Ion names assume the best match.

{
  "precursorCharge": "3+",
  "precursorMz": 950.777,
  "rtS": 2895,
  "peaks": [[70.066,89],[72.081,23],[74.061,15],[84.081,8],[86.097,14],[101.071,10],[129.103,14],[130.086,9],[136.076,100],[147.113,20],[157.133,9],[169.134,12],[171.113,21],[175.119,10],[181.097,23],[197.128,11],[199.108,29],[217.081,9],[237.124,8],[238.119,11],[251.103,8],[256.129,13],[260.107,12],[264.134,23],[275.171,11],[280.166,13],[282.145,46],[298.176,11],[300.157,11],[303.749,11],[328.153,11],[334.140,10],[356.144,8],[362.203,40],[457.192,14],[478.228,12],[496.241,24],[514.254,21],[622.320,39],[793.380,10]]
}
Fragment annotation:
y1 +K 147.113
y1^2 74.061
y2 +Q 275.171
y3 +S 362.203
y5 +PY 622.320
y7 +GN 793.380
b5 514.254
y1-H2O 129.103
y1-NH3 130.086
b5-H2O 496.241
internal-PV-CO 169.134
internal-PT-CO 171.113
internal-PT-H2O 181.097
internal-PV 197.128
internal-PT 199.108
internal-TD 217.081
internal-TPG-H2O 238.119
internal-YS 251.103
internal-TPG 256.129
internal-PVT-H2O 280.166
internal-PTT-H2O 282.145
internal-PVT 298.176
internal-PTT 300.157
immonium P 70.066
immonium V 72.081
immonium K-NH3 84.081
immonium Q 101.071
immonium Y 136.076
Top hit: VDPTTPGTYPVTYSYTDAQGNPYSQK
Probability: 60%
Observed mass: 2849.309 Da

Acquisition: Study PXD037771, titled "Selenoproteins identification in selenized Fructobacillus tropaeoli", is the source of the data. The sample was taken from Fructobacillus tropaeoli. Sample details: strain: CRL 2034; material: cell-free extract; medium: MRSf; time: 24 h growth; extract: size-exclusion chromatography selenium peak fraction, trypsin digest. Proteins were cut into peptides with trypsin. Instrument used: Q Exactive HF. Fragmentation used: HCD.